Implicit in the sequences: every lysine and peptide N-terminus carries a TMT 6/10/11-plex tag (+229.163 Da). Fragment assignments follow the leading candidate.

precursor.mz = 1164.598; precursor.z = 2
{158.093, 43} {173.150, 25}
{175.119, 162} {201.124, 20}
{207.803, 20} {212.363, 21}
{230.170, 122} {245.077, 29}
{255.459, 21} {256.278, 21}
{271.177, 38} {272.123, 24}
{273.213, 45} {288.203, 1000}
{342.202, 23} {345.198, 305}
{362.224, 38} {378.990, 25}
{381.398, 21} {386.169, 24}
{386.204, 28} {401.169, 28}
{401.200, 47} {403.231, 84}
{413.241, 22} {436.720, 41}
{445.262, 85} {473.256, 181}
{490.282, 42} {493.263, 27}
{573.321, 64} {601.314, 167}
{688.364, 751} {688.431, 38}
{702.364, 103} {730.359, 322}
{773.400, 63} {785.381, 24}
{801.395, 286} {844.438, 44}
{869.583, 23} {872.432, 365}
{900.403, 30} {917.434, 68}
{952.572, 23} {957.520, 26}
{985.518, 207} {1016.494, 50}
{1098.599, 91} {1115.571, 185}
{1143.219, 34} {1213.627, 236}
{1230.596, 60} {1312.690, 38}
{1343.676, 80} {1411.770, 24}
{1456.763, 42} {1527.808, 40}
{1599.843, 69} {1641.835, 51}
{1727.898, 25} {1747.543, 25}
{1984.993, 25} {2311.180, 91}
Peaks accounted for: 158.093 y1-NH3; 175.119 y1; 230.170 intact tag; 245.077 int(ED); 271.177 y2-NH3; 272.123 int(EAA); 288.203 y2; 342.202 int(LLD); 345.198 b1; 386.169 int(QQE); 386.204 y3-NH3; 401.169 int(DGVE); 403.231 y3; 413.241 int(ALLD); 445.262 a2; 473.256 b2; 573.321 a3; 601.314 b3; 688.364 y6; 702.364 a4; 730.359 b4; 773.400 a5; 785.381 y7-H2O; 801.395 b5; 844.438 a6; 872.432 b6; 900.403 y8-NH3; 917.434 y8; 957.520 a7; 985.518 b7; 1016.494 y9; 1098.599 b8; 1115.571 y10; 1213.627 b9; 1230.596 y11; 1312.690 b10; 1343.676 y12; 1411.770 b11; 1456.763 y13; 1527.808 y14; 1727.898 y16
Proposed peptide: DQQEAALLDVVNDGVEDLR (0.99)
Mods: only the fixed ones | Chemical formula: C95[13C]4H163N26[15N]O37 | Monoisotopic mass: 2327.1808 Da | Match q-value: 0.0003 | Order taken from the database: N12-D13, G14-E16

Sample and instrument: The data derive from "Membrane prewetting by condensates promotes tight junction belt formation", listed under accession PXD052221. Species of origin: Canis lupus familiaris. Experimental condition: strain: MDCK-II. Proteolytic enzyme: trypsin. Acquisition instrument: Orbitrap Fusion Lumos.